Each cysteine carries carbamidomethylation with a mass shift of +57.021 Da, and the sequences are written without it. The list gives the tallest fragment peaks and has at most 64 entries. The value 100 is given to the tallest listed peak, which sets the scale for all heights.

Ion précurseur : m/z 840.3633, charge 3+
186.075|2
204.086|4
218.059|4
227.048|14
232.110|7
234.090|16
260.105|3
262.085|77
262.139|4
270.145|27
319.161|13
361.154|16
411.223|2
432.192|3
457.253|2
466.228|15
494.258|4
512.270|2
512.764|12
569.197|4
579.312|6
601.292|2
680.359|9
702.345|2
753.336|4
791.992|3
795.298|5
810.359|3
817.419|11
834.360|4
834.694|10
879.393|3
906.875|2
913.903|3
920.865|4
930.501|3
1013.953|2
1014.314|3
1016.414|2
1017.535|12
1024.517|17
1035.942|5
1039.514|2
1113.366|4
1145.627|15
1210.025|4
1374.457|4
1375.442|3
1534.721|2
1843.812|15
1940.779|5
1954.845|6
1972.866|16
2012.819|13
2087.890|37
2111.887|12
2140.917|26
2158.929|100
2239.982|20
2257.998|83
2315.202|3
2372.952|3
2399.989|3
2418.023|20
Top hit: TCVADESAENCDKSLHTLFGDK plus a sodium ion in place of a proton (+21.982 Da), site not determined (prob. 90%)
From protein: Albumin (ALB, P02768)
Location: 76-97
Species: Homo sapiens
Neutral mass: 2518.068 Da
Ion assignments:
ion	m/z
y19	2158.93
y20	2258.00
b2	262.09
y18	2087.89
y19-H2O	2140.92
y20-H2O	2239.98
y21	2418.02
y17	1972.87
a2	234.09
b3	361.15
y4	466.23
y16	1843.81
y10	1145.63
y3	319.16
y9	1017.54
y7	817.42
prec-NH3 3+	834.69
y6	680.36
int CV-CO	232.11
y5	579.31
y17-H2O	1954.85
y18-NH3 2+	1035.94
b17	1940.78
b14 2+	795.30
prec-H2O 3+	834.36
b12	1374.46
y2	262.14
y20 3+	753.34
y16-NH3 2+	913.90
int CV	260.11
b4	432.19
y8	930.50
b21	2372.95
y13	1534.72

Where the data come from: The sample material stems from Homo sapiens. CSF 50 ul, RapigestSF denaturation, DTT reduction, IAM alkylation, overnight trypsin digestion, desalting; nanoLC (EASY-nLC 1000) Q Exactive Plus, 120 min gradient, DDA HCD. Sample conditions: material: cerebrospinal fluid. The protein sample was treated with trypsin for digestion. Peaks come from MaxQuant's processed lists, in which most multiply charged fragments are given as 1+.